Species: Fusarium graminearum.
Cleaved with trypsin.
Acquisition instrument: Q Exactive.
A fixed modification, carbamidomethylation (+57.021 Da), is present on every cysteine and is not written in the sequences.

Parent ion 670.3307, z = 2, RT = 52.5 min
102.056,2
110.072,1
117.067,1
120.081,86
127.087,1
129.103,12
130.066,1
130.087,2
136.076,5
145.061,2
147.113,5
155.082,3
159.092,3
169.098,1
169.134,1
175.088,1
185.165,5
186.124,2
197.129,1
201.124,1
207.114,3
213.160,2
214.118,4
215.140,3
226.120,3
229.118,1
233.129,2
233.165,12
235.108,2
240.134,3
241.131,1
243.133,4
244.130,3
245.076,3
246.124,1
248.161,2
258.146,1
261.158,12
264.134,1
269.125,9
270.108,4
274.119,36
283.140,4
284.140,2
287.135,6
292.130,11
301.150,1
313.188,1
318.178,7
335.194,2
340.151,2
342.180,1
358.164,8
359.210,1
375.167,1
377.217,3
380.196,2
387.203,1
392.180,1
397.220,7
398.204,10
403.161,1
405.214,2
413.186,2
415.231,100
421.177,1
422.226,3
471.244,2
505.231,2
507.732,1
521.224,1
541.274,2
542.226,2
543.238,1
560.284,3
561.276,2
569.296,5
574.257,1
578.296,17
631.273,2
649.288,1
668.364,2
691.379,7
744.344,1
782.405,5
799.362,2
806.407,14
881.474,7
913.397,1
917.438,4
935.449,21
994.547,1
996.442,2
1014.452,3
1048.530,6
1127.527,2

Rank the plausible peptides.
GSFLEDLYPGNK
Conf.: 0.99

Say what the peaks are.
y_1 147.113; y_2 261.158; y_3 318.178; y_4 415.231; y_5 578.296; y_6 691.379; y_7 806.407; y_8 935.449; y_9 1048.530; b_2 145.061; b_3 292.130; b_4 405.214; b_6 649.288; y_1-H2O 129.103; y_1-NH3 130.087; y_2-NH3 244.130; y_3-NH3 301.150; y_4-H2O 397.220; y_4-NH3 398.204; y_8-H2O 917.438; b_3-H2O 274.119; b_4-H2O 387.203; b_6-H2O 631.273; a_2 117.067; a_3 264.134; a_4 377.217; internal PG-CO 127.087; internal PG 155.082; internal DL-CO 201.124; internal SF-CO 207.114; internal LE-CO 215.140; internal DL 229.118; internal SF 235.108; internal LE 243.133; internal ED 245.076; internal PGN 269.125; internal LED-H2O 340.151; internal LED 358.164; internal DLY 392.180; internal LEDL 471.244; internal FLED 505.231; internal EDLY 521.224; E immonium 102.056; F immonium 120.081; Y immonium 136.076

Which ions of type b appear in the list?
b2, b3, b4 and b6.

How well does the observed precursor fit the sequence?
The m/z should be 670.3301 in theory, so the error is +0.9 ppm.